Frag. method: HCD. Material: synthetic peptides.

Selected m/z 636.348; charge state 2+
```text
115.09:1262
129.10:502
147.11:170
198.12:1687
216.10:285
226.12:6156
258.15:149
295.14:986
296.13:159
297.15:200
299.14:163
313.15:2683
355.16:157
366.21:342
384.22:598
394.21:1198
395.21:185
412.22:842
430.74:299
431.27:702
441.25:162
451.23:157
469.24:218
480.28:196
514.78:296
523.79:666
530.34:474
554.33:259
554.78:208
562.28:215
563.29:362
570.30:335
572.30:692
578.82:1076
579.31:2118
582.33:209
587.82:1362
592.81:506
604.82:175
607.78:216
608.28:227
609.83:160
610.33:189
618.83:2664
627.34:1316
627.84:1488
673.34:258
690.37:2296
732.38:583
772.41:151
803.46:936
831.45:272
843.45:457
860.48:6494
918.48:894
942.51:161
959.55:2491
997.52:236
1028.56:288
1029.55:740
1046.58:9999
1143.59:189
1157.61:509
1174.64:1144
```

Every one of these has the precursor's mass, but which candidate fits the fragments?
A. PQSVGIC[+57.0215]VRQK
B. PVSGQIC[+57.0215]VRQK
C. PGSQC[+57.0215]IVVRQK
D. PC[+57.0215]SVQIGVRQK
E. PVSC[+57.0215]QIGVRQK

Candidate A. Matched b and y ions stand at 20 for A, 11 for B, 7 for C, 7 for D and 7 for E.

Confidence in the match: 0.99
Fragment assignments: 129.10: y1-H2O | 147.11: y1 | 198.12: a2 | 216.10: internal QS | 226.12: b2 | 258.15: y2-NH3 | 295.14: b3-H2O | 296.13: b3-NH3 | 313.15: b3 | 384.22: a4 | 394.21: b4-H2O | 412.22: b4 | 430.74: y7++ | 431.27: y3 | 441.25: a5 | 451.23: b5-H2O | 469.24: b5 | 480.28: y8++ | 523.79: y9++ | 530.34: y4 | 554.33: a6 | 554.78: b10-NH3++ | 563.29: b10++ | 578.82: y10-H2O++ | 579.31: y10-NH3++ | 582.33: b6 | 587.82: y10++ | 627.34: parent-H2O++ | 627.84: parent-NH3++ | 673.34: y5-NH3 | 690.37: y5 | 803.46: y6 | 843.45: y7-NH3 | 860.48: y7 | 942.51: y8-NH3 | 959.55: y8 | 997.52: b9 | 1028.56: y9-H2O | 1029.55: y9-NH3 | 1046.58: y9 | 1157.61: y10-NH3 | 1174.64: y10